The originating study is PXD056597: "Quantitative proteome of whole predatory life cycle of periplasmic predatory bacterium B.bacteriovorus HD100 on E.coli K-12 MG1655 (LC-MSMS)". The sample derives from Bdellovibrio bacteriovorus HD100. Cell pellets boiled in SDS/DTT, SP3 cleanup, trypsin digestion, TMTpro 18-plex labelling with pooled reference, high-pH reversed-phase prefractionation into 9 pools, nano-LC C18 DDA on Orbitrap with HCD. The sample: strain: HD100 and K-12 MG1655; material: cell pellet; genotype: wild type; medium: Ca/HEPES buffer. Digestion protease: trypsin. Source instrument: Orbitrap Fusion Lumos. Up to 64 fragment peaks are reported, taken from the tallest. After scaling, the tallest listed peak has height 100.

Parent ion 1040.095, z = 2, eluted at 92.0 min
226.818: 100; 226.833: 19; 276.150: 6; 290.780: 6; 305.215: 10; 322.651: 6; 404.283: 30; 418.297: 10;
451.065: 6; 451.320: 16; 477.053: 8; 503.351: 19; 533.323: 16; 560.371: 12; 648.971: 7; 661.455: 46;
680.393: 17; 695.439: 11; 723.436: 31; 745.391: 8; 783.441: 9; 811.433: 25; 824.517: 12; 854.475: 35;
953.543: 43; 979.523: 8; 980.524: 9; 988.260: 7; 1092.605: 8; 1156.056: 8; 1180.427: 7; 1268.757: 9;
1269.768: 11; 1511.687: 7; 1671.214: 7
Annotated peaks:
y(1): 451.320
y(3): 661.455
y(4): 824.517
y(8): 1268.757
b(1): 418.297
b(2): 533.323
b(3): 680.393
b(4): 811.433
b(6): 979.523
b(7): 1092.605
a(4): 783.441
whole tag: 305.215
b(6) M+1: 980.524
y(8) M+1: 1269.768
Putative peptide: [TMTpro]-LDFMPALYYPIK[TMTpro]
Conf.: favoured, 65%
Other contenders: [TMTpro]-LDFMPALYYPLK[TMTpro], outside chance, 35%
These differ only by I and L, which have the same mass.
Neutral mass: 2078.175 Da